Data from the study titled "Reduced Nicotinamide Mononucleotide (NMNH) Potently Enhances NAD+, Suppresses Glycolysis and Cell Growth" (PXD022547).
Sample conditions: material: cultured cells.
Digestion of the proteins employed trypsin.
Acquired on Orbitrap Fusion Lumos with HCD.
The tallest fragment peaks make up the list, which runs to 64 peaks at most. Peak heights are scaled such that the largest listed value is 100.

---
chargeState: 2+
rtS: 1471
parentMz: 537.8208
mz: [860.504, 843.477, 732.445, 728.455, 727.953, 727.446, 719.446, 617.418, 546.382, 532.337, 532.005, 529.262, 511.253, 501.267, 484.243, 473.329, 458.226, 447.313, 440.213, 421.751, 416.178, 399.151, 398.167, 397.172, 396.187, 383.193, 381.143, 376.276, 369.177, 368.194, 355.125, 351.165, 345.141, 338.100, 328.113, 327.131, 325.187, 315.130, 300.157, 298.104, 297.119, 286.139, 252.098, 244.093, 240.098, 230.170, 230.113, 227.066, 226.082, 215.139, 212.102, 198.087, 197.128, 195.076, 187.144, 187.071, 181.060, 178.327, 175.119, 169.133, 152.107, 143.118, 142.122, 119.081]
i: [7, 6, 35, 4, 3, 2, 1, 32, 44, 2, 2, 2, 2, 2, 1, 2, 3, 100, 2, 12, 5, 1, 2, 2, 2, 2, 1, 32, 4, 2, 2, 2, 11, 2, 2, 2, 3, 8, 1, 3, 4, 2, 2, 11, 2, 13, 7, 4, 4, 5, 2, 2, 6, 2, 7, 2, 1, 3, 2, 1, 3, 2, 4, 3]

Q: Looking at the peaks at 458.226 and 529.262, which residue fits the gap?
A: The peaks are 71.036 apart, matching alanine (A) with residue mass 71.037.

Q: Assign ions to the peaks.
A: 376.276 y1, 447.313 y2, 546.382 y3, 617.418 y4, 732.445 y5, 860.504 y6, 215.139 b2, 458.226 b4, 529.262 b5, 843.477 y6-NH3, 421.751 y6-H2O++, 197.128 b2-H2O, 325.187 b3-H2O, 440.213 b4-H2O, 511.253 b5-H2O, 187.144 a2, 501.267 a5, 187.071 int DA, 212.102 int TQ-H2O, 230.113 int TQ, 244.093 int QD, 286.139 int DAV, 315.130 int QDA, 327.131 int TQD-H2O, 345.141 int TQD, 416.178 int TQDA, 230.170 intact tag

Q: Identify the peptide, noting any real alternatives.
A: {"LTQDAVAK[TMT6plex]": "99%"}

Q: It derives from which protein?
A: RNA transcription, translation and transport factor protein (RTRAF, Q9Y224), residues 164 to 171.